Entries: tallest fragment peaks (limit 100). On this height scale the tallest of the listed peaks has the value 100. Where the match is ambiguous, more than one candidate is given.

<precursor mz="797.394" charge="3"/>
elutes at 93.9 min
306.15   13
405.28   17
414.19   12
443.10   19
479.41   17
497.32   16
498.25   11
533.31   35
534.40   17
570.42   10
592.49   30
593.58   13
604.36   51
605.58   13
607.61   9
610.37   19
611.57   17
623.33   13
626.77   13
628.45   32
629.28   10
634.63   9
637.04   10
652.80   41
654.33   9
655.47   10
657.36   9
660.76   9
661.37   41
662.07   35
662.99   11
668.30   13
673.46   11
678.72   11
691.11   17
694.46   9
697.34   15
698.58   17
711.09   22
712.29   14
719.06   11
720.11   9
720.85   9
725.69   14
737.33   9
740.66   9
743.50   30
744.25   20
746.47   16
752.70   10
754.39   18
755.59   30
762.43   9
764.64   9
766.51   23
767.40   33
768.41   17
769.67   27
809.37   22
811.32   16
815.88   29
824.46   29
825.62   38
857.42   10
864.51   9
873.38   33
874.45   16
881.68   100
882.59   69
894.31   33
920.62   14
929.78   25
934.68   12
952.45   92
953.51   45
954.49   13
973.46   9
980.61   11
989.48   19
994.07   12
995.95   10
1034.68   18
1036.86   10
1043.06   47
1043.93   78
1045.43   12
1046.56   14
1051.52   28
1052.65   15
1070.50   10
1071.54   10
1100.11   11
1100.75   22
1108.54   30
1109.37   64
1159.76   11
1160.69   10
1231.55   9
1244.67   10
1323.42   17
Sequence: EK[+43.0058]ITIDPDDPTAVANYAQVMR
How sure: 0.65
Other possibilities: [+43.0058]-EKITIDPDDPTAVANYAQVMR (0.20)
Precursor neutral mass: 2389.160 Da
Labelled peaks for the first candidate: 306.15 -> y2, 405.28 -> y3, 414.19 -> b3, 497.32 -> b4-18, 533.31 -> y4, 604.36 -> y5, 610.37 -> b5-18, 628.45 -> b5, 629.28 -> b5+i, 743.50 -> b6, 755.59 -> b14^2, 767.40 -> y6, 768.41 -> y6+i, 824.46 -> y15^2, 881.68 -> y16^2 or y7, 894.31 -> b16^2, 952.45 -> y8, 953.51 -> y8+i, 1043.06 -> b19^2, 1051.52 -> y9, 1052.65 -> y9+i, 1070.50 -> b9, 1108.54 -> b20^2

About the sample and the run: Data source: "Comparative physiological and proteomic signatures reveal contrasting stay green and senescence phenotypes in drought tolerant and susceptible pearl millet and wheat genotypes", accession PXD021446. Species in the dataset: Triticum aestivum and [Pennisetum] glaucum subsp. monodii. Recorded for this sample: extract: total protein, SDS-PAGE pre-fractionated, in-gel tryptic digest. The proteins underwent trypsin digestion. Fragmentation by CID; spectra measured on LTQ Orbitrap Elite. Fragments were measured at unit resolution, so match them within 0.5 m/z.